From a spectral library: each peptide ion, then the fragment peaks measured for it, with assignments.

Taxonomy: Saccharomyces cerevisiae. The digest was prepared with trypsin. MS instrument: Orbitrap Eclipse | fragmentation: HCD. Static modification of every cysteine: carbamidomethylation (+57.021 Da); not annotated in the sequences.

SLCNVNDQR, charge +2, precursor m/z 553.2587
110.071: 3% | 115.437: 1%
125.232: 1% | 126.087: 1%
126.091: 15% | 128.082: 1%
133.043: 18% = C(cam) immonium | 136.075: 2%
146.347: 1% | 158.093: 2% = y1-NH3
160.925: 1% | 161.430: 1%
173.121: 3% | 173.129: 45% = a2
175.119: 12% = y1 | 181.565: 18%
183.113: 2% = b2-H2O | 184.072: 2%
192.146: 2% | 201.124: 11% = b2
213.994: 4% | 214.120: 1%
229.130: 2% | 230.061: 2%
232.003: 5% | 241.004: 2%
241.999: 5% | 246.156: 3%
255.006: 2% | 256.015: 5%
256.998: 2% | 258.054: 3%
260.989: 2% | 273.030: 7%
274.121: 2% | 275.081: 8%
284.010: 3% | 286.153: 3% = y2-NH3
294.952: 3% | 298.025: 2%
299.761: 2% | 303.178: 30% = y2
313.037: 2% | 323.136: 3%
340.163: 3% | 347.204: 4%
353.221: 2% | 361.154: 6% = b3
374.148: 3% = internal-CNV | 418.206: 5% = y3
435.778: 2% | 436.170: 2%
436.964: 8% | 444.256: 2%
444.687: 5% = y7-NH3 2+ | 451.974: 2%
453.200: 5% = y7 2+ | 453.971: 3%
454.974: 100% | 455.011: 3%
455.968: 3% | 456.257: 5%
464.967: 35% | 465.954: 17%
478.969: 3% | 479.978: 29%
480.964: 6% | 488.957: 6%
490.960: 35% | 495.999: 3%
496.985: 16% | 504.975: 4%
506.979: 10% | 515.221: 4% = y4-NH3
515.952: 3% | 517.311: 3%
532.249: 20% = y4 | 604.342: 9%
631.317: 15% = y5 | 713.396: 6%
728.337: 5% = y6-NH3 | 733.773: 2%
745.359: 29% = y6 | 756.325: 3%
768.422: 2% | 888.361: 5% = y7-NH3
905.389: 40% = y7 | 916.360: 2%
1029.435: 3%
Match probability: 99%

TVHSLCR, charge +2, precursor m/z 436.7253
93.045: 1% | 101.071: 5%
110.071: 100% = H immonium | 112.087: 2% = R-NH3 immonium
116.071: 1% | 126.092: 9%
128.107: 3% | 129.102: 3%
133.043: 4% = C(cam) immonium | 138.067: 2%
155.118: 2% | 156.077: 1%
158.093: 4% = y1-NH3 | 166.062: 3%
173.129: 67% = a2 | 175.119: 15% = y1
179.093: 2% | 180.077: 2%
181.564: 3% | 187.145: 1%
197.104: 4% = internal-HS-CO | 201.124: 5% = b2
207.088: 3% = internal-HS-H2O | 209.140: 1% = internal-VH-CO
220.109: 2% | 225.099: 12% = internal-HS
237.135: 4% = internal-VH | 252.110: 3%
262.152: 2% | 265.130: 2%
272.136: 1% | 274.123: 1% = internal-LC
275.118: 1% | 276.146: 4%
285.157: 3% | 289.163: 2%
290.115: 1% | 290.162: 2%
300.654: 1% | 301.147: 1%
302.162: 2% | 309.660: 7%
310.152: 1% | 318.124: 11% = y2-NH3
319.148: 2% | 320.173: 5% = b3-H2O
323.658: 2% | 327.661: 31% = y5-H2O 2+
335.151: 5% = y2 | 336.667: 69% = y5 2+
338.183: 11% = b3 | 351.179: 1%
361.155: 1% = internal-SLC | 365.176: 1%
377.195: 2% = y6-H2O 2+ | 386.201: 3% = y6 2+
391.194: 3% | 391.691: 2%
397.193: 2% | 404.205: 1%
407.204: 2% = b4-H2O | 410.201: 1%
422.215: 2% | 425.214: 1% = b4
427.721: 1% = p-H2O 2+ | 431.208: 3% = y3-NH3
432.167: 2% | 444.257: 2%
448.235: 17% = y3 | 449.194: 5%
465.954: 3% | 470.219: 1%
490.262: 2% | 491.237: 2%
498.214: 3% = internal-HSLC | 509.247: 2%
515.241: 2% | 516.226: 1%
517.256: 3% = y4-H2O | 518.241: 3% = y4-NH3
531.289: 1% | 535.267: 95% = y4
545.251: 10% | 562.278: 7%
581.316: 2% | 591.311: 4%
612.294: 2% | 637.288: 2%
646.309: 1% | 654.315: 5% = y5-H2O
655.301: 7% = y5-NH3 | 662.348: 2%
663.325: 7% | 672.326: 65% = y5
734.403: 2% | 771.393: 2% = y6
782.372: 1% | 800.385: 2%
869.407: 1%
Match probability: 99%